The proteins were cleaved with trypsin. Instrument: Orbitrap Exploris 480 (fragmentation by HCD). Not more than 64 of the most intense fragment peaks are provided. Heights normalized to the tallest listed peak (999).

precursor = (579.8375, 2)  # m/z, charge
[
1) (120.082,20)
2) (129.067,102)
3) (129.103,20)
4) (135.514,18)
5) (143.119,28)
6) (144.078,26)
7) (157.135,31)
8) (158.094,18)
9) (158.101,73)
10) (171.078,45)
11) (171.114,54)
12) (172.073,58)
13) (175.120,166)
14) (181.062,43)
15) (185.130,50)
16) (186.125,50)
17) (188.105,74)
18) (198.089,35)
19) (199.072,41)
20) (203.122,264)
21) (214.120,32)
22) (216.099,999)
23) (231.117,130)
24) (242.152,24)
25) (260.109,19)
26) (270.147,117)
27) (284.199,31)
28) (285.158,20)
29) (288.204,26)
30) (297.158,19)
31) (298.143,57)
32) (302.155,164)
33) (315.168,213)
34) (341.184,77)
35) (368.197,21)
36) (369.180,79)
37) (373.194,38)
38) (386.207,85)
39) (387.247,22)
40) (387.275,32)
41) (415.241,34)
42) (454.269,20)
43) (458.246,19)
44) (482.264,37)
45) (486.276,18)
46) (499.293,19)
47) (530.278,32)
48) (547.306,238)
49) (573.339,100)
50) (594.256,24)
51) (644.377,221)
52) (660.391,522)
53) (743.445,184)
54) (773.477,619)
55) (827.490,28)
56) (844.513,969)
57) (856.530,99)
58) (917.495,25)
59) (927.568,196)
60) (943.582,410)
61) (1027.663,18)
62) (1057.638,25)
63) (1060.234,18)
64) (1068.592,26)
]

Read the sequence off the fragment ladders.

The neutral mass of the precursor (m/z 579.8375, 2+) is 1157.660 Da.

y series read C-terminus first; origin at water plus a proton (19.018):
y1 175.120: +156.102 = R
y2 288.204: +113.084 = L/I
y3 387.275: +99.071 = V
y4 547.306: +160.031 = C(+57.02)
y5 660.391: +113.085 = L/I
y6 773.477: +113.086 = L/I
y7 844.513: +71.036 = A
y8 943.582: +99.069 = V
From the end of the y ladder to the whole peptide (MH+): 215.09 = perhaps N + T, or Q + S (order unknown)

Stepping through the b ions from the N-terminus, beginning from a proton (1.007):
b2 216.099: +215.092 = perhaps N + T, or Q + S (order unknown)
b3 315.168: +99.069 = V
b4 386.207: +71.039 = A
b5 499.293: +113.086 = L/I

From these steps alone: [215.092 Da]VALLC[+57.0215]VLR. L stands for leucine or isoleucine, which have the same mass.

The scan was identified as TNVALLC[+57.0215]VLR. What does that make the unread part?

Gap 215.092 -> TN (215.091)
The peptide's calculated mass is 1157.659 Da.

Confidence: 0.99
Ions assigned: 143.119 internal VA-CO, 157.135 internal AL-CO, 158.094 y1-NH3, 171.114 internal VA, 175.120 y1, 185.130 internal AL, 186.125 internal NV-CO, 188.105 a2, 198.089 b2-H2O, 199.072 b2-NH3, 214.120 internal NV, 216.099 b2, 260.109 internal C[+57.0215]V, 284.199 internal VAL, 285.158 internal NVA, 288.204 y2, 297.158 b3-H2O, 298.143 b3-NH3, 315.168 b3, 368.197 b4-H2O, 369.180 b4-NH3, 373.194 internal LC[+57.0215]V, 386.207 b4, 387.275 y3, 458.246 internal ALLC[+57.0215], 482.264 b5-NH3, 486.276 internal LLC[+57.0215]V, 499.293 b5, 530.278 y4-NH3, 547.306 y4, 660.391 y5, 773.477 y6, 827.490 y7-NH3, 844.513 y7, 943.582 y8